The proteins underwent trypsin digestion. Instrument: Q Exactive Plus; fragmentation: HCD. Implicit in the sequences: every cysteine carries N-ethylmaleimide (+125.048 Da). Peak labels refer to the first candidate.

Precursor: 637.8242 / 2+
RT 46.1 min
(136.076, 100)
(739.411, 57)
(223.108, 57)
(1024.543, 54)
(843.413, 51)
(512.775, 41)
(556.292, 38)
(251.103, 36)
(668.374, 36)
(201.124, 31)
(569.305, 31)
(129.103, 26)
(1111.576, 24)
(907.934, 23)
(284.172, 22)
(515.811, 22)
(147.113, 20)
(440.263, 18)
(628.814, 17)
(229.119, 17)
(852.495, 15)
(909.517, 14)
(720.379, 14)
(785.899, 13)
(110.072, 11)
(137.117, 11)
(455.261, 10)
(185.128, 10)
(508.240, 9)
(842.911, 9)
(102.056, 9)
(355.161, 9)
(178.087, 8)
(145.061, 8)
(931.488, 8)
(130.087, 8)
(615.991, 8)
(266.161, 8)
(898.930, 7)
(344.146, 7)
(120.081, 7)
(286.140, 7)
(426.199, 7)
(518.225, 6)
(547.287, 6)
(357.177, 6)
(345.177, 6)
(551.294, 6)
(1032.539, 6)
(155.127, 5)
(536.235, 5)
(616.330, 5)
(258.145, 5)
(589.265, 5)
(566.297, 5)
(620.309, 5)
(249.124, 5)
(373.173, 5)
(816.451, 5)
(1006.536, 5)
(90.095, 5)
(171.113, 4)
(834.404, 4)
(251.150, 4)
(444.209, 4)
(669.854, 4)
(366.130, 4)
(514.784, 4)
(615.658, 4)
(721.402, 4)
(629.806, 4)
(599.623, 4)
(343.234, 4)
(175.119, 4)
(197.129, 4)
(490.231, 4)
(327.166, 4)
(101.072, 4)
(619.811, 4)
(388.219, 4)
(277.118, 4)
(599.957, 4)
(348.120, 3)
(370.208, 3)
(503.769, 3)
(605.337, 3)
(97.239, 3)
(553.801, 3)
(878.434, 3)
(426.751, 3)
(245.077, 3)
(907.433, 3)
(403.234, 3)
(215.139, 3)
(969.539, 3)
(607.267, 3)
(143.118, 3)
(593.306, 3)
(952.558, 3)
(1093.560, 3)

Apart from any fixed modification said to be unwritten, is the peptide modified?
Reportable modification: yes; deamidation on N3.

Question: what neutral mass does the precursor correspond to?
1273.634 Da; that is (m/z − 1.00728) times 2.

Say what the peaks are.
147.113 y1 +K
284.172 y2 +H
440.263 y4 +GV
569.305 y5 +E
668.374 y6 +V
739.411 y7 +A
370.208 y7++
852.495 y8 +L
426.751 y8++
909.517 y9 +G
455.261 y9++
1024.543 y10 +N(deam)
512.775 y10++
1111.576 y11 +S
556.292 y11++
251.103 b2 +YS
366.130 b3 +N(deam)
536.235 b5 +GL
607.267 b6 +A
129.103 y1-H2O
130.087 y1-NH3
266.161 y2-H2O
551.294 y5-H2O
721.402 y7-H2O
1006.536 y10-H2O
503.769 y10-H2O++
1093.560 y11-H2O
547.287 y11-H2O++
348.120 b3-H2O
518.225 b5-H2O
589.265 b6-H2O
223.108 a2
508.240 a5
628.814 precursor-H2O++
143.118 internal-GL-CO
171.113 internal-GL
185.128 internal-LA
201.124 internal-VE-CO
229.119 internal-VE
286.140 internal-N(deam)GL
357.177 internal-N(deam)GLA
373.173 internal-SN(deam)GL
102.056 E immonium
110.072 H immonium
136.076 Y immonium

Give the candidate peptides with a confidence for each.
{"YSN(deam)GLAVEGVHK": "99%"}

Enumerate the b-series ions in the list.
b2, b3, b5 and b6.